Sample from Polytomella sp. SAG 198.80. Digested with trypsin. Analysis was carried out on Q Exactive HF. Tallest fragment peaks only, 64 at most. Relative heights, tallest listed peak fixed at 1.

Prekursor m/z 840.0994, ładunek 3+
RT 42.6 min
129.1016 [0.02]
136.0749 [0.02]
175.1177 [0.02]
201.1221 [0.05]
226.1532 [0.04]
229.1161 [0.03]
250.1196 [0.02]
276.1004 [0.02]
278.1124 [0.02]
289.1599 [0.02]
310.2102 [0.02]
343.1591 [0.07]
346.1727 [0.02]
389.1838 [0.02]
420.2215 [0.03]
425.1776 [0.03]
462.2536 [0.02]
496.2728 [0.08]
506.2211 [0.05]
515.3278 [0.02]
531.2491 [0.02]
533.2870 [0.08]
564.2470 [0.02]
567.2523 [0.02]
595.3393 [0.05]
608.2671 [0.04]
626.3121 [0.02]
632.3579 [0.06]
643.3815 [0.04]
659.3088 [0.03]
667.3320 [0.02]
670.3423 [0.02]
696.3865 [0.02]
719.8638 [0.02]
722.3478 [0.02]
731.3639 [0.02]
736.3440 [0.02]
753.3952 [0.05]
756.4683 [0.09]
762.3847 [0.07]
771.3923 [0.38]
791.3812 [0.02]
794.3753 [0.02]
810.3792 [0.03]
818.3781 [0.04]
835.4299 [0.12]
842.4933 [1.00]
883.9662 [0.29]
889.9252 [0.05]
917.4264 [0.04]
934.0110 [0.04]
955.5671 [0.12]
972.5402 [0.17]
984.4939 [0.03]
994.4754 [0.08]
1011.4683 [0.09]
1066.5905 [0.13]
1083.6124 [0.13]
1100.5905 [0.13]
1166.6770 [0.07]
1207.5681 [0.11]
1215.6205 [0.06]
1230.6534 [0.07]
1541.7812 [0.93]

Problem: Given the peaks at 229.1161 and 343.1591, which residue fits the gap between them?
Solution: The separation is 114.0430, consistent with asparagine (N) at residue mass 114.0429.

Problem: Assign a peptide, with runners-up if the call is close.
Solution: DINYFVPKPGATDQSELQLLNR
Confidence: almost certain
Other contenders: none

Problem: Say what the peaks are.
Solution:
175.12  y1+
289.16  y2+
515.33  y4+
643.38  y5+
756.47  y6+
972.54  y8+
1100.59  y9+
1215.62  y10+
1541.78  y14+
771.39  y14++
883.97  y16++
229.12  b2+
343.16  b3+
506.22  b4+
762.38  y14-H2O++
201.12  a2+
226.15  internal PK
278.11  internal NY
425.18  internal NYF
136.07  imm Y

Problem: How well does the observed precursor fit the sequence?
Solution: Error in ppm: -4.0 (calculated m/z 840.1027).

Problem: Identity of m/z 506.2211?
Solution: m/z: 506.2211 | Ion: b4+ | Description: the first 4 residues (DINY), charge 1+

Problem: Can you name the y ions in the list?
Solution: y1, y2, y4, y5, y6, y8, y9, y10, y14 and y16.